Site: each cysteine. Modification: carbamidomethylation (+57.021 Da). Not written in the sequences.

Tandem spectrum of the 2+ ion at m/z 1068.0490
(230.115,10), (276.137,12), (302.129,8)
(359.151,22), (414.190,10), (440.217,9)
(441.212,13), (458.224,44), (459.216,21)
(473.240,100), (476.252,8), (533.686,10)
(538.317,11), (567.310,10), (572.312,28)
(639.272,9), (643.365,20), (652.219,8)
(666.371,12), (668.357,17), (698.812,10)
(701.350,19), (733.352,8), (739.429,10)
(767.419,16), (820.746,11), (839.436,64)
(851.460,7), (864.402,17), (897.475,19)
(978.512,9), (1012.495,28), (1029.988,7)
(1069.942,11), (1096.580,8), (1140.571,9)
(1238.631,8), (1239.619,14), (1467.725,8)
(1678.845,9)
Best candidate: TEAGVPLVEVQDPVEVPSGGR
Estimated probability: 0.99
Other contenders: none found
PTMs: none | Molecular formula: C92H151N25O33 | Theoretical neutral mass: 2134.0906 Da | Precursor mass error: -3.4 ppm | Matched intensity: 66% | Cleavages seen: 12 of 20 | Residues whose order the peaks leave open: T1-A3, P6-L7, P13-V14, P17-R21
Assignments: b3 302.129, b4 359.151, b5-H2O 440.217, b5 458.224, y5 473.240, internal PLVEV 538.317, y6 572.312, internal PLVEVQ 666.371, b7 668.357, y7 701.350, a8 739.429, b8 767.419, y16^2 839.436, y9 897.475, y10 1012.495, y11 1140.571, b12 1238.631, y12 1239.619, y14 1467.725

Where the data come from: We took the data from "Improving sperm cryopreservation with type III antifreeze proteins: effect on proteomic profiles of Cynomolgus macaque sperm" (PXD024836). Experimental condition: organism: Macaca fascicularis; material: sperm. The digest was prepared with trypsin. Note that the instrument was timsTOF Pro.